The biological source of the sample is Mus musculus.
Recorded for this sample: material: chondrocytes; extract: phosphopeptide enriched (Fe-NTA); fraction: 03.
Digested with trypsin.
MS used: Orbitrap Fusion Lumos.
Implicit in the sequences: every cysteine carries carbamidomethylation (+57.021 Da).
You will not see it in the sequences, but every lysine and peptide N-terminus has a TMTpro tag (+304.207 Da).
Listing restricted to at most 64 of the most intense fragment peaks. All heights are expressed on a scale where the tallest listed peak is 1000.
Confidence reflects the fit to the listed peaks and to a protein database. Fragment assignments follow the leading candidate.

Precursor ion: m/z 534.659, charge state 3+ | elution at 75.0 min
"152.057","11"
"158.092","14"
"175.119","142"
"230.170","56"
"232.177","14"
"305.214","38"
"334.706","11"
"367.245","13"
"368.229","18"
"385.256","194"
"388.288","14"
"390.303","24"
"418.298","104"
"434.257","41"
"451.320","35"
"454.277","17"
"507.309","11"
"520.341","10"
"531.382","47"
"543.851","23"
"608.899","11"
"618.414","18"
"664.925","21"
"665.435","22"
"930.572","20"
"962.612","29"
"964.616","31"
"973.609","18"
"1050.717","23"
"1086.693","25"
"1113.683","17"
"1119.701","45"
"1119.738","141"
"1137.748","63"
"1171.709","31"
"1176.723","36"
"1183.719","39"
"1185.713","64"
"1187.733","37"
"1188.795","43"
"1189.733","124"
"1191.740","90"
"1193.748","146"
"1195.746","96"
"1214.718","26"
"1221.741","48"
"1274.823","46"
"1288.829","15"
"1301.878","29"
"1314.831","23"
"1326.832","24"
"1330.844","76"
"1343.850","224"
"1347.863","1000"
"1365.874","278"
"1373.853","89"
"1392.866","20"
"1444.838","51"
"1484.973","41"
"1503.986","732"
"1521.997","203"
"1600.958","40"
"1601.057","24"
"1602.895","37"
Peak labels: y1 at 175.119; y3 at 385.256; b1 at 418.298; b2 at 531.382; b3 at 618.414; b4 at 1050.717; y1-NH3 at 158.092; y3-H2O at 367.245; y3-NH3 at 368.229; y4-H3PO4 at 454.277; y6-H3PO4 at 973.609; y7-H3PO4 at 1086.693; y7-H3PO4++ at 543.851; b5-H3PO4 at 1119.738; b6-H3PO4++ at 608.899; b7-H3PO4++ at 665.435; a1 at 390.303; cleaved tag at 305.214
Best match: IISKS(ph)PLR
Confidence: near certain
Alternative assignments: none in contention
PTMs: phosphorylation on S5
Calculated monoisotopic mass: 1600.9563 Da
Share of listed intensity explained: 18%
Backbone bonds with an ion: 6 of 7
Organism: Mus musculus
Precursor neutral mass: 1600.955 Da